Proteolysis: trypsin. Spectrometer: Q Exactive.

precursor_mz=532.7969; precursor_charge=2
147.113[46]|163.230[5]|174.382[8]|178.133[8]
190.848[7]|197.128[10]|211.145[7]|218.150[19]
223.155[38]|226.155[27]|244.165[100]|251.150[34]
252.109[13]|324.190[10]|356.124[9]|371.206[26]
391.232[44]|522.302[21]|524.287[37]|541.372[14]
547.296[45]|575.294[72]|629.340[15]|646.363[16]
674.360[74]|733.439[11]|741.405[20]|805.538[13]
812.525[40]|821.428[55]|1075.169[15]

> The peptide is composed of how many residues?
Length: 9 residues.

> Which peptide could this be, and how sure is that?
(-17.03)-QLVNHVFPK
Assignment confidence: 0.99

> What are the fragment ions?
y1 +K (147.113) | y2 +P (244.165) | y3 +F (391.232) | y6 +NHV (741.405) | y6²⁺ (371.206) | b3 +(-17.03)-QLV (324.190) | b5 +NH (575.294) | b6 +V (674.360) | b7 +F (821.428) | y2-H2O (226.155) | a2 (197.128) | a5 (547.296) | a6 (646.363) | parent-NH3²⁺ (524.287) | NH internal (252.109)